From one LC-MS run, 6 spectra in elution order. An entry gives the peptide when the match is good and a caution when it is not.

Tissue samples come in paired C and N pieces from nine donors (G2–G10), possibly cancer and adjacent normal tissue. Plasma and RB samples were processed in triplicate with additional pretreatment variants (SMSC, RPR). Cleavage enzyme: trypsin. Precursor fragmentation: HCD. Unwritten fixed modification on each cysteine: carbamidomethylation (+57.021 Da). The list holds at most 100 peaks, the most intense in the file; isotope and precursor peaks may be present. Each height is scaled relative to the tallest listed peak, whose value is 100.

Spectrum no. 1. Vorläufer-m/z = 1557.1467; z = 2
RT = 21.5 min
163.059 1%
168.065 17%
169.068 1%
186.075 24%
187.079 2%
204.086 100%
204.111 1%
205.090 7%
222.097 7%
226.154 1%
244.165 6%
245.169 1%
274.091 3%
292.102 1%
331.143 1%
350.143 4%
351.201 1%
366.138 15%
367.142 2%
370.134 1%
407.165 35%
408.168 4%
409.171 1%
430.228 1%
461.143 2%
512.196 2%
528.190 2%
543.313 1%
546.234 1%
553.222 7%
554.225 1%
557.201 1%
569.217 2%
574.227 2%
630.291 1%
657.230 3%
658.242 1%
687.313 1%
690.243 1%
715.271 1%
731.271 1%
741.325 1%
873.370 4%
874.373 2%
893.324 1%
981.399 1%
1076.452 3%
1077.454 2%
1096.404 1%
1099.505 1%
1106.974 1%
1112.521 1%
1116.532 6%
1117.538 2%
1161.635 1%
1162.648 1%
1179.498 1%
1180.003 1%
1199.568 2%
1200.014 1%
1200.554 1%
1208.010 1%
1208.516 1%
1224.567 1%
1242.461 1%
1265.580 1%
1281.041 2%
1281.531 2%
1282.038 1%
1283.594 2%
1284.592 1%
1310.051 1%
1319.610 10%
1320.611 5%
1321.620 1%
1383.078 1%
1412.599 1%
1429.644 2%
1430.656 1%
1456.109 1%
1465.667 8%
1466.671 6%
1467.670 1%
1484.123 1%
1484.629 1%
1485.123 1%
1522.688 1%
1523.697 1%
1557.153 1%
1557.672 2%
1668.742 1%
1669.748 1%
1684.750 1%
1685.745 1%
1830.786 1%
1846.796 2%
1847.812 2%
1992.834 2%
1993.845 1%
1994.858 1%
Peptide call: NECGILADPK carrying about 1997 Da of N-glycan of unsettled composition
Match confidence: 0.90
Observed mass: 3112.279 Da
Assignments: 244.17 = y2, 543.31 = y5, 461.14 = b4, 574.23 = b5, 687.31 = b6, 873.37 = b8, 226.15 = y2-H2O, 741.33 = b7-NH3, 546.23 = a5, 168.07 = HexNAc-2H2O, 186.08 = HexNAc-H2O, 204.09 = HexNAc, 366.14 = HexHexNAc, 512.20 = HexHexNAcFuc, 528.19 = Hex2HexNAc, 1116.53 = Y0, 1319.61 = Y1, 1465.67 = Y1+Fuc, 1522.69 = Y2, 1668.74 = Y2+Fuc, 1846.80 = Y4, 331.14 = internal CGI, 169.07 = HexNAc-2H2O 13C, 187.08 = HexNAc-H2O 13C, 205.09 = HexNAc 13C, 245.17 = y2 13C, 367.14 = HexHexNAc 13C, 874.37 = b8 13C, 1117.54 = Y0 13C, 1320.61 = Y1 13C, 1321.62 = Y1 13C2, 1466.67 = Y1+Fuc 13C, 1467.67 = Y1+Fuc 13C2, 1523.70 = Y2 13C, 1669.75 = Y2+Fuc 13C, 1847.81 = Y4 13C

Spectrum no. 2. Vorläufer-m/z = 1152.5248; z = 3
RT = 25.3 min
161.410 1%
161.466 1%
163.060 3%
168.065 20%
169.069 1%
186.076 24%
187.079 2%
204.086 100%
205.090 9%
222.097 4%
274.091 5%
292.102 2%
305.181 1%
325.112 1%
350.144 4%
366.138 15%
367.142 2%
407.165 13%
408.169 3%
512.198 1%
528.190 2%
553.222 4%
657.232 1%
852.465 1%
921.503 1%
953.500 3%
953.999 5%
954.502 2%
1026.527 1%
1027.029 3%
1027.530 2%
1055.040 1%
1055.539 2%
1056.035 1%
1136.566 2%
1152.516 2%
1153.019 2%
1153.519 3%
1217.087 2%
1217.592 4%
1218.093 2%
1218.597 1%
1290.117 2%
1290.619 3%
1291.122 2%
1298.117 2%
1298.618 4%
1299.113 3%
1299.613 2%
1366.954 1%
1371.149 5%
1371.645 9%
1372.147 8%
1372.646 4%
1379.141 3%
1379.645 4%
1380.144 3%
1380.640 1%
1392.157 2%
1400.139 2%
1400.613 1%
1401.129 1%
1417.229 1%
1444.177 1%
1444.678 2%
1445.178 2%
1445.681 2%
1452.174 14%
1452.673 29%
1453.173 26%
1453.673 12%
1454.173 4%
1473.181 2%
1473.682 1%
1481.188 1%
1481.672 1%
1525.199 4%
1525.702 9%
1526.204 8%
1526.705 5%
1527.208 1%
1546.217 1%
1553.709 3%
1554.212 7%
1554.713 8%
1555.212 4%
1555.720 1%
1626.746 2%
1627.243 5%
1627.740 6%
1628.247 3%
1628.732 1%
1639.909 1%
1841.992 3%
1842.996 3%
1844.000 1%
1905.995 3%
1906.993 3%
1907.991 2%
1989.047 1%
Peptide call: no peptide assigned
Observed mass: 3454.553 Da

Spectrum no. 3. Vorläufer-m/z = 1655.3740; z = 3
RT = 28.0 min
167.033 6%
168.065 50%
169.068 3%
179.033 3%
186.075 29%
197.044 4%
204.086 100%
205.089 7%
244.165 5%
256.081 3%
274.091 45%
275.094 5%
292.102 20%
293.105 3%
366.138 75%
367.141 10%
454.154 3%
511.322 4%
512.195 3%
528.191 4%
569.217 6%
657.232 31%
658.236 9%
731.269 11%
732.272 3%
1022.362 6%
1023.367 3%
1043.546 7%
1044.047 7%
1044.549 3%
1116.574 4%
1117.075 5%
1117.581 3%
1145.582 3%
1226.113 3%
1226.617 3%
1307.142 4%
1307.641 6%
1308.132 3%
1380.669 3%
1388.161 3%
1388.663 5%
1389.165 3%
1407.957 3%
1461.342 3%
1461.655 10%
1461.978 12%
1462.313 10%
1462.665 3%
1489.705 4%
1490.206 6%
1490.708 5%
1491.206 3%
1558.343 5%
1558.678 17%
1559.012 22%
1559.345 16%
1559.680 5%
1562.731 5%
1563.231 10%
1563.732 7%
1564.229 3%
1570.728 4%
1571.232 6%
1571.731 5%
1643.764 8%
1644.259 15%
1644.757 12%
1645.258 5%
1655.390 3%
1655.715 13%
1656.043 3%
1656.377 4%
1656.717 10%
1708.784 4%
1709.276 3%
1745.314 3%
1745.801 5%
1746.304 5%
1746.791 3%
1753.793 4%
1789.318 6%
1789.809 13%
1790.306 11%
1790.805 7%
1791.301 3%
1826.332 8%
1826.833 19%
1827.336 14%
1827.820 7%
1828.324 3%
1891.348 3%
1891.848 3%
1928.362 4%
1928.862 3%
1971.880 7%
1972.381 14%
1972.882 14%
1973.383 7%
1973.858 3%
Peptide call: LHINHNN(+3081.09)LTESVGPLPK
Match confidence: 0.90
Elemental formula: C201H327N33O110 | Monoisotopic mass: 4963.1008 Da | Observed mass: 4963.100 Da
Assignments: 244.17 = y2, 511.32 = y5, 168.07 = HexNAc-2H2O, 186.08 = HexNAc-H2O, 204.09 = HexNAc, 274.09 = NeuAc-H2O, 292.10 = NeuAc, 366.14 = HexHexNAc, 512.20 = HexHexNAcFuc, 528.19 = Hex2HexNAc, 657.23 = HexHexNAcNeuAc, 1043.55 = Y1²⁺, 1116.57 = Y1+Fuc²⁺, 1226.11 = Y3²⁺, 1307.14 = Y4²⁺, 1388.16 = Y5²⁺, 169.07 = HexNAc-2H2O 13C, 205.09 = HexNAc 13C, 275.09 = NeuAc-H2O 13C, 293.11 = NeuAc 13C, 367.14 = HexHexNAc 13C, 658.24 = HexHexNAcNeuAc 13C, 1044.05 = Y1²⁺ 13C, 1044.55 = Y1²⁺ 13C2, 1117.08 = Y1+Fuc²⁺ 13C, 1117.58 = Y1+Fuc²⁺ 13C2, 1226.62 = Y3²⁺ 13C, 1307.64 = Y4²⁺ 13C, 1308.13 = Y4²⁺ 13C2, 1388.66 = Y5²⁺ 13C, 1389.17 = Y5²⁺ 13C2

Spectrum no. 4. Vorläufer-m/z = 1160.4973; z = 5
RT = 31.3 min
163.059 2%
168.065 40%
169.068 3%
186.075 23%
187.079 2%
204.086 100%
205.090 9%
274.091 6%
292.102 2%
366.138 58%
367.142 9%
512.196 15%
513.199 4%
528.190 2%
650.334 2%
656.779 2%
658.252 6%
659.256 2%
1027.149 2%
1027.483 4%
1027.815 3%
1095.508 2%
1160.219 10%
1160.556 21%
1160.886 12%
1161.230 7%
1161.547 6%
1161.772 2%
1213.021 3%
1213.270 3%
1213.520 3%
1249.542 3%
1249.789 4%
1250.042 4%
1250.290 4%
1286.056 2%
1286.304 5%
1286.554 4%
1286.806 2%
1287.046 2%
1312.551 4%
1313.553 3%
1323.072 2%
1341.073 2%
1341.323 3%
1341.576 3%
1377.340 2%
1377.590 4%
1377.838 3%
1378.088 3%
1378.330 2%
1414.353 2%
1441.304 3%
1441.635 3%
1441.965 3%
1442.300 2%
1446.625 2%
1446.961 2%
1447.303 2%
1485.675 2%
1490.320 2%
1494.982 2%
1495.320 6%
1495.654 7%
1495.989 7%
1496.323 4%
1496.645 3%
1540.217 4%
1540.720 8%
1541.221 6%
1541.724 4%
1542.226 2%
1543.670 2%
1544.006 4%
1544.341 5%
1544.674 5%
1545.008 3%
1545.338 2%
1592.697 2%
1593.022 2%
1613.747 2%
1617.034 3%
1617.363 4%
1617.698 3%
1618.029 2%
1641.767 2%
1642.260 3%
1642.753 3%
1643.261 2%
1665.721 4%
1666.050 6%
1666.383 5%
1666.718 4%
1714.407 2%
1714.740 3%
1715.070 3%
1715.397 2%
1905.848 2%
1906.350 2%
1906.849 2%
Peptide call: AEIHGGSLINLTWTAPGDDYDHGTAHK plus an N-glycan near 2920 Da; its composition is open, taking the precursor as the M+2 isotope peak
Match confidence: 0.90
Observed mass: 5797.450 Da
Assignments: 650.33 = y6, 1312.55 = y12, 656.78 = y12²⁺, 168.07 = HexNAc-2H2O, 186.08 = HexNAc-H2O, 204.09 = HexNAc, 274.09 = NeuAc-H2O, 292.10 = NeuAc, 366.14 = HexHexNAc, 512.20 = HexHexNAcFuc, 528.19 = Hex2HexNAc, 1027.15 = Y1³⁺, 1540.22 = Y1²⁺, 1641.77 = Y2²⁺, 169.07 = HexNAc-2H2O 13C, 187.08 = HexNAc-H2O 13C, 205.09 = HexNAc 13C, 367.14 = HexHexNAc 13C, 513.20 = HexHexNAcFuc 13C, 1027.48 = Y1³⁺ 13C, 1027.82 = Y1³⁺ 13C2, 1313.55 = y12 13C, 1540.72 = Y1²⁺ 13C, 1541.22 = Y1²⁺ 13C2, 1541.72 = Y1²⁺ 13C3, 1642.26 = Y2²⁺ 13C, 1642.75 = Y2²⁺ 13C2, 1643.26 = Y2²⁺ 13C3

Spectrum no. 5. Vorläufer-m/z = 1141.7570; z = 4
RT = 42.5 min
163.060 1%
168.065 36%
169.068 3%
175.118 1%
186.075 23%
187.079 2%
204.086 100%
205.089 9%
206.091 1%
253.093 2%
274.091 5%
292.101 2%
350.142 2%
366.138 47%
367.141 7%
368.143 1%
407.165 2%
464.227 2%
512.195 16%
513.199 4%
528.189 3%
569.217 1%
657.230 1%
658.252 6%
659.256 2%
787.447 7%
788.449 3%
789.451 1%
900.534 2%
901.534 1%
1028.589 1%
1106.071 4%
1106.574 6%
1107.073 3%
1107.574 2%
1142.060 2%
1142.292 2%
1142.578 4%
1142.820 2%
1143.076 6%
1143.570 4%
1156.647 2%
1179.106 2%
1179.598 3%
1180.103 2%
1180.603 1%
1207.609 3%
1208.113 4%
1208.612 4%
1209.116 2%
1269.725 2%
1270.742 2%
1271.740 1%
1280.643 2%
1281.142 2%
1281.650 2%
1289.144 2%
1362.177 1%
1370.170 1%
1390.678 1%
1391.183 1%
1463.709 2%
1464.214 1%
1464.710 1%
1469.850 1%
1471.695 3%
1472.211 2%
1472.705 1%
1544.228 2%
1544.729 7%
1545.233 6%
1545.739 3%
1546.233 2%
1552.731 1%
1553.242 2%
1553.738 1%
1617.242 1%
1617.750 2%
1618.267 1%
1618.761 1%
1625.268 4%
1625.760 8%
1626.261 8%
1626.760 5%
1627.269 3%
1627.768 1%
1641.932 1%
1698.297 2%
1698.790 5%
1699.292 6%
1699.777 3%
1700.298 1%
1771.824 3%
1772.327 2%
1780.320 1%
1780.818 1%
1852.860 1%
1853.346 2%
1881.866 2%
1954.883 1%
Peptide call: DHN(+2553.91)ATSILQQLPLLSAMR via the M+2 peak
Match confidence: 0.90
Elemental formula: C184H305N33O97S | Monoisotopic mass: 4560.9669 Da | Observed mass: 4562.999 Da (M+2 peak)
Assignments: 175.12 = y1, 464.23 = y4, 787.45 = y7, 900.53 = y8, 1028.59 = y9, 1156.65 = y10, 1269.73 = y11, 1469.85 = y13, 1641.93 = y15, 253.09 = b2, 168.07 = HexNAc-2H2O, 186.08 = HexNAc-H2O, 204.09 = HexNAc, 274.09 = NeuAc-H2O, 292.10 = NeuAc, 366.14 = HexHexNAc, 512.20 = HexHexNAcFuc, 528.19 = Hex2HexNAc, 657.23 = HexHexNAcNeuAc, 1106.07 = Y1²⁺, 1179.11 = Y1+Fuc²⁺, 1207.61 = Y2²⁺, 1280.64 = Y2+Fuc²⁺, 169.07 = HexNAc-2H2O 13C, 187.08 = HexNAc-H2O 13C, 205.09 = HexNAc 13C, 206.09 = HexNAc 13C2, 367.14 = HexHexNAc 13C, 368.14 = HexHexNAc 13C2, 513.20 = HexHexNAcFuc 13C, 788.45 = y7 13C, 789.45 = y7 13C2, 901.53 = y8 13C, 1106.57 = Y1²⁺ 13C, 1107.07 = Y1²⁺ 13C2, 1107.57 = Y1²⁺ 13C3, 1179.60 = Y1+Fuc²⁺ 13C, 1180.10 = Y1+Fuc²⁺ 13C2, 1180.60 = Y1+Fuc²⁺ 13C3, 1208.11 = Y2²⁺ 13C, 1208.61 = Y2²⁺ 13C2, 1209.12 = Y2²⁺ 13C3, 1281.14 = Y2+Fuc²⁺ 13C, 1281.65 = Y2+Fuc²⁺ 13C2

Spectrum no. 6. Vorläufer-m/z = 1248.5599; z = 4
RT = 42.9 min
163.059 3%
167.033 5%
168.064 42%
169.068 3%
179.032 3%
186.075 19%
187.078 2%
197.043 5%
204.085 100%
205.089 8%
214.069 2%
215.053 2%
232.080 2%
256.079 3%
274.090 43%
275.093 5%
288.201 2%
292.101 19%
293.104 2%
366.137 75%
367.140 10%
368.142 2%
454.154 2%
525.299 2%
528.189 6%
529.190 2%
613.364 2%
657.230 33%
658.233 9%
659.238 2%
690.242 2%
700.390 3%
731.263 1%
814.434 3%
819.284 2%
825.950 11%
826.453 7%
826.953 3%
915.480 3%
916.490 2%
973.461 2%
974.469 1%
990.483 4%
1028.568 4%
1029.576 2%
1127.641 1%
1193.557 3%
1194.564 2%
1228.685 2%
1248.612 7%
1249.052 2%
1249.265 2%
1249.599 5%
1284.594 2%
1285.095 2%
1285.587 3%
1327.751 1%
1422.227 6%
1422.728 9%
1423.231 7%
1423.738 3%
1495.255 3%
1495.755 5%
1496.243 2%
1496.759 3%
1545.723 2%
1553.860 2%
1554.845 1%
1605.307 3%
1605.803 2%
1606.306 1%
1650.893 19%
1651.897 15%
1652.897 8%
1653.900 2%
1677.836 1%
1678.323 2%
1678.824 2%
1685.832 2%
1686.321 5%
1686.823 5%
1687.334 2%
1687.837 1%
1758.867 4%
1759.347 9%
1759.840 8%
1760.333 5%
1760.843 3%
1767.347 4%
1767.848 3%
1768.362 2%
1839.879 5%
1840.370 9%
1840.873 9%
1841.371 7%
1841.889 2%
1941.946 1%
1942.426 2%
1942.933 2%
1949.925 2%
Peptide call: SN(+2350.83)YTPITNVPPEVTVLTNSPVELR
Match confidence: 0.90
Elemental formula: C207H336N36O104 | Monoisotopic mass: 4990.2110 Da | Observed mass: 4990.210 Da
Assignments: 288.20 = y2, 613.36 = y5, 700.39 = y6, 814.43 = y7, 915.48 = y8, 1028.57 = y9, 1127.64 = y10, 1228.69 = y11, 1327.75 = y12, 1553.86 = y14, 1650.89 = y15, 825.95 = y15²⁺, 990.48 = b9, 973.46 = b9-NH3, 168.06 = HexNAc-2H2O, 186.08 = HexNAc-H2O, 204.09 = HexNAc, 274.09 = NeuAc-H2O, 292.10 = NeuAc, 366.14 = HexHexNAc, 528.19 = Hex2HexNAc, 657.23 = HexHexNAcNeuAc, 1422.23 = Y1²⁺, 1495.26 = Y1+Fuc²⁺, 1685.83 = Y4²⁺, 525.30 = internal PITNV, 169.07 = HexNAc-2H2O 13C, 187.08 = HexNAc-H2O 13C, 205.09 = HexNAc 13C, 275.09 = NeuAc-H2O 13C, 293.10 = NeuAc 13C, 367.14 = HexHexNAc 13C, 368.14 = HexHexNAc 13C2, 529.19 = Hex2HexNAc 13C, 658.23 = HexHexNAcNeuAc 13C, 659.24 = HexHexNAcNeuAc 13C2, 826.45 = y15²⁺ 13C, 826.95 = y15²⁺ 13C2, 916.49 = y8 13C, 974.47 = b9-NH3 13C, 1029.58 = y9 13C, 1422.73 = Y1²⁺ 13C, 1423.23 = Y1²⁺ 13C2, 1423.74 = Y1²⁺ 13C3, 1495.76 = Y1+Fuc²⁺ 13C, 1651.90 = y15 13C, 1652.90 = y15 13C2, 1653.90 = y15 13C3, 1686.32 = Y4²⁺ 13C, 1686.82 = Y4²⁺ 13C2, 1687.33 = Y4²⁺ 13C3